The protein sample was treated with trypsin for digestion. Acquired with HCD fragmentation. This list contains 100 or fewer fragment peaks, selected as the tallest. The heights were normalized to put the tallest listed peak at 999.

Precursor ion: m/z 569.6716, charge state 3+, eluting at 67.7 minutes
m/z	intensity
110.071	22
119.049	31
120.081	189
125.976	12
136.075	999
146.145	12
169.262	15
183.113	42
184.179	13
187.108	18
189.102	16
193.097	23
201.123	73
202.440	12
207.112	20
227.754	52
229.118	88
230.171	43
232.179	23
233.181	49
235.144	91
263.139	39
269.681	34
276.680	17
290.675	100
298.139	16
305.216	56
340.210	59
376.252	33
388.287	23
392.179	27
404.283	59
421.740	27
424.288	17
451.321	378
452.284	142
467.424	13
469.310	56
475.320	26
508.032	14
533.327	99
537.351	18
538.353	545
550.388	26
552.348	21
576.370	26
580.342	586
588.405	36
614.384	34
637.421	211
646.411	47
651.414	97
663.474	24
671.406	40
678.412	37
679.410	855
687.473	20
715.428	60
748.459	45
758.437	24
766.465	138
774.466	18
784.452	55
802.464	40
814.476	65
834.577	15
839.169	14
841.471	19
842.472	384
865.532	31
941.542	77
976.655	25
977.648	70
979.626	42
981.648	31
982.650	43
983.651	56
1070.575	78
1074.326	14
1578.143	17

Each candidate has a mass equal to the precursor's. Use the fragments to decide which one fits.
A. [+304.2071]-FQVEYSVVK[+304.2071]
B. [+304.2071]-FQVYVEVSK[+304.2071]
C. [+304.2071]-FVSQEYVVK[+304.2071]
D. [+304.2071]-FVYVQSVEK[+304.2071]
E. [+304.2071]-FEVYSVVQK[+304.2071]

The answer is B, [+304.2071]-FQVYVEVSK[+304.2071]. b and y ion matches: 5 for A, 12 for B, 3 for C, 4 for D and 2 for E.

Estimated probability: 99%
Marked peaks:
  120.081 F immonium
  136.075 Y immonium
  187.108 int VS
  201.123 int VE-CO
  229.118 int VE
  235.144 int VY-CO
  263.139 int VY
  269.681 y2²⁺
  305.216 tag ion
  392.179 int YVE
  424.288 a1
  451.321 y1
  452.284 b1
  538.353 y2
  552.348 a2
  580.342 b2
  637.421 y3
  651.414 a3
  679.410 b3
  748.459 y4-H2O
  766.465 y4
  814.476 a4
  842.472 b4
  865.532 y5
  941.542 b5
  1070.575 b6